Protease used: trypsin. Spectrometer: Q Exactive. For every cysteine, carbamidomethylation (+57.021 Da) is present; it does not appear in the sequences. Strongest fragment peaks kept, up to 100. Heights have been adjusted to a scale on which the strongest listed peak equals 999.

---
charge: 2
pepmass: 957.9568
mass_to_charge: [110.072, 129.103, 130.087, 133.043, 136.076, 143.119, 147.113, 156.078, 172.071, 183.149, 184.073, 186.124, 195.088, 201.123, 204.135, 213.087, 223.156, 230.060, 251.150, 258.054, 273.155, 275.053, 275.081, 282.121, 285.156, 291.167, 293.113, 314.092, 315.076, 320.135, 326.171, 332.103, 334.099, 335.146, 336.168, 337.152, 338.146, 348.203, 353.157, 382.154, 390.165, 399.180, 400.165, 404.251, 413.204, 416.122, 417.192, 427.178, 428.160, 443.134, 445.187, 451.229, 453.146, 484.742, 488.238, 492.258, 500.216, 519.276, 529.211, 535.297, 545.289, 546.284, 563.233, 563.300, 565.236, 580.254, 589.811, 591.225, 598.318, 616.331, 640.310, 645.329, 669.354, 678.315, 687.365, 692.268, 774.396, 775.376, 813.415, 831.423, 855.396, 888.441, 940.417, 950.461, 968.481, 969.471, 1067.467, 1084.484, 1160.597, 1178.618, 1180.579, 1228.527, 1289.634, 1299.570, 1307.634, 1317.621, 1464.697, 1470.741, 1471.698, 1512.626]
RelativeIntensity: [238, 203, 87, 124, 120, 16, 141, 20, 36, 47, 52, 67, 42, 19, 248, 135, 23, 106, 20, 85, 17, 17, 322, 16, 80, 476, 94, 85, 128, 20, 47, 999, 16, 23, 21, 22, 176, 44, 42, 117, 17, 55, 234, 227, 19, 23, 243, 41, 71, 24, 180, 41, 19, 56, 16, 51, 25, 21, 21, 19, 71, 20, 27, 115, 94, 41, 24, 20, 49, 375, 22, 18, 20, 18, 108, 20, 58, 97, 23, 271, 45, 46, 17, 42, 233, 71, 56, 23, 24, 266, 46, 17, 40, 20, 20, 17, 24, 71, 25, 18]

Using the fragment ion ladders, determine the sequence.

Precursor: m/z 957.9568; charge: 2+; neutral mass: 1913.899 Da.

y series (read from the C-terminus; start 19.018, water plus a proton):
y1 147.113: +128.095 = K
y2 204.135: +57.022 = G
y3 291.167: +87.032 = S
y4 404.251: +113.084 = L/I
y5 519.276: +115.025 = D
y6 616.331: +97.055 = P
y7 687.365: +71.034 = A
y8 774.396: +87.031 = S
y9 831.423: +57.027 = G
y10 968.481: +137.058 = H
y12 1178.618: +210.137 = a gap that could be L/I + P
y14 1470.741: +292.123 = a gap that could be E + Y
Gap between the last y ion and the whole peptide (MH+): 444.17 = residues left unassigned

b series, N-terminal end first, starting from the mass of a proton (1.007):
b2 275.081: +274.074 = a gap that could be C(+57.02) + N
b3 332.103: +57.022 = G
b4 445.187: +113.084 = L/I
b 1084.484: +639.297 = residues left unassigned
b 1228.527: +144.043 = a gap that could be G + S
b 1299.570: +71.043 = A

From these steps alone: [274.074]GL[292.123][210.137]HGSAPDLSGK. L stands for leucine or isoleucine, which have the same mass.

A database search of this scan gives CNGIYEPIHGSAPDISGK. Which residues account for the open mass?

274.074 Da is C[Carbamidomethyl]N, whose residues add up to 274.074.
292.123 Da is YE, whose residues add up to 292.106.
210.137 Da is PI, whose residues add up to 210.137.
Total: 1913.894 Da calculated, 1913.899 Da from the precursor.

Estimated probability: 0.99
Assigned peaks: 110.072 [imm. H], 129.103 [y1-H2O], 130.087 [y1-NH3], 133.043 [a1], 136.076 [imm. Y], 147.113 [y1], 172.071 [internal NG], 186.124 [y2-H2O], 195.088 [internal HG], 201.123 [internal IS], 204.135 [y2], 213.087 [internal PD], 223.156 [internal IH-CO], 251.150 [internal IH], 258.054 [b2-NH3], 273.155 [y3-H2O], 275.081 [b2], 282.121 [internal HGS], 285.156 [internal NGI], 291.167 [y3], 293.113 [internal YE], 314.092 [b3-H2O], 315.076 [b3-NH3], 326.171 [internal PDI], 332.103 [b3], 348.203 [internal PIH], 353.157 [internal HGSA], 390.165 [internal YEP], 404.251 [y4], 413.204 [internal PDIS], 417.192 [a4], 427.178 [b4-H2O], 428.160 [b4-NH3], 445.187 [b4], 484.742 [y10++], 492.258 [internal PIHGS], 519.276 [y5], 589.811 [y12++], 591.225 [b5-NH3], 598.318 [y6-H2O], 616.331 [y6], 645.329 [y13-H2O++], 669.354 [y7-H2O], 687.365 [y7], 774.396 [y8], 813.415 [y9-H2O], 831.423 [y9], 950.461 [y10-H2O], 968.481 [y10], 1067.467 [b9-NH3], 1084.484 [b9], 1160.597 [y12-H2O], 1178.618 [y12], 1228.527 [b11], 1289.634 [y13-H2O], 1299.570 [b12], 1470.741 [y14]